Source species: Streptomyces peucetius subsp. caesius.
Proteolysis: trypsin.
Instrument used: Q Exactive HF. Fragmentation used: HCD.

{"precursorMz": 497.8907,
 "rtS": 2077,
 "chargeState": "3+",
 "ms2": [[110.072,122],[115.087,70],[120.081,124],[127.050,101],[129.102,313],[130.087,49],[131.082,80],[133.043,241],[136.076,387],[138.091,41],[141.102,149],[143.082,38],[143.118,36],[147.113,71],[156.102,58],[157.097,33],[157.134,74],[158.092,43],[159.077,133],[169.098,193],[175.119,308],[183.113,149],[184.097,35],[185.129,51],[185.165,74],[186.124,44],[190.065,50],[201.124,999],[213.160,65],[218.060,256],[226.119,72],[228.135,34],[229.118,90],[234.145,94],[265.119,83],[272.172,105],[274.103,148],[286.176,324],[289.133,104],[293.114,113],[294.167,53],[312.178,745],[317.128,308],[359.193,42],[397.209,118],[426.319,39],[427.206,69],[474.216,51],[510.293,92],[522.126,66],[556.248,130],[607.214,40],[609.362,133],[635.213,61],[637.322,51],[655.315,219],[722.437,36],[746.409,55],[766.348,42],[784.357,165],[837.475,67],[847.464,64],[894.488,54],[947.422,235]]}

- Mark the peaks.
  a2 = 201.124 | y2 = 312.178 | Y immonium = 136.076 | internal GV-CO = 129.102 | internal C[Carbamidomethyl]GV = 317.128 | y1 = 175.119 | internal C[Carbamidomethyl]G = 218.060 | C(cam) immonium = 133.043 | y7 = 947.422 | y5 = 655.315 | y6 = 784.357 | y4 = 556.248 | H immonium = 110.072 | internal YE = 293.114 | b2 = 229.118 | internal YE-CO = 265.119 | y3 = 427.206 | y2-H2O = 294.167 | y7 2+ = 474.216 | internal C[Carbamidomethyl]G-CO = 190.065 | y1-NH3 = 158.092 | y6-H2O = 766.348 | internal GV = 157.097

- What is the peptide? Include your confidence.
  DLC[Carbamidomethyl]GVYEVEDHR (confidence 99%)

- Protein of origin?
  Helix-turn-helix domain-containing protein (OGH68_15385, A0ABY6I7K5), residues 60 to 71.

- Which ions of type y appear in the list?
  y1, y2, y3, y4, y5, y6 and y7.

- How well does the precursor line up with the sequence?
  The computed m/z is 497.8893; the error is therefore +2.9 ppm.